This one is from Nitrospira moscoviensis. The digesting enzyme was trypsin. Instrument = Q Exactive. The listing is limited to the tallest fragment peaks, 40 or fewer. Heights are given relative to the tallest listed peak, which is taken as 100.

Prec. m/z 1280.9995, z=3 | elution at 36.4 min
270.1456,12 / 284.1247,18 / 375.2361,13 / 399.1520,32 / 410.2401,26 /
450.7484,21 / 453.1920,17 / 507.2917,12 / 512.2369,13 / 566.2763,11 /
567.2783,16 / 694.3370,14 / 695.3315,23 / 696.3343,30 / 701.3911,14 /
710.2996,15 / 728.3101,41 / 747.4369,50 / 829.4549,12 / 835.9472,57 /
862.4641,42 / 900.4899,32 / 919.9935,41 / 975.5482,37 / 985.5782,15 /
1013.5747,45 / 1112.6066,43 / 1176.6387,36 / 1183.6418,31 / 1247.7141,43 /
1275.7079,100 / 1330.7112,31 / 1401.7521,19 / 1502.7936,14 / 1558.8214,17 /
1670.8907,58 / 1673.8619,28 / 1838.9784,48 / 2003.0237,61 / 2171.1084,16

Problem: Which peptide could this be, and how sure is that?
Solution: RGSITSVQAIYVPADDLTDPAPATAFAHLDATTVLSR (confidence 0.99)

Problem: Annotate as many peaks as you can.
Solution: 270.15 int(PAT); 284.12 int(PAD); 375.24 y(3)+; 399.15 int(PADD); 450.75 b(9)++; 507.29 b(10)++; 512.24 int(PADDL); 701.39 b(7)+; 747.44 y(7)+; 829.45 b(8)+; 835.95 y(16)++; 862.46 y(8)+; 900.49 b(9)+; 919.99 y(18)++; 975.55 y(9)+; 985.58 a(10)+; 1013.57 b(10)+; 1112.61 y(10)+; 1176.64 b(11)+; 1183.64 y(11)+; 1247.71 a(12)+; 1275.71 b(12)+; 1330.71 y(12)+; 1401.75 y(13)+; 1502.79 y(14)+; 1558.82 b(15)+; 1670.89 y(16)+; 1673.86 b(16)+; 1838.98 y(18)+; 2003.02 b(19)+; 2171.11 b(21)+

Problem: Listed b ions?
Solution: b7, b8, b9, b10, b11, b12, b15, b16, b19 and b21.

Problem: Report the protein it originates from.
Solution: ATP synthase subunit beta (atpD, A0A0K2G7Z8), residues 304 to 340.

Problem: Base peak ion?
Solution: The ion at m/z 1275.7079 is b(12)+, corresponding to the first 12 residues (RGSITSVQAIYV), charge 1+.

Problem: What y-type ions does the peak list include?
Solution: y3, y7, y8, y9, y10, y11, y12, y13, y14, y16 and y18.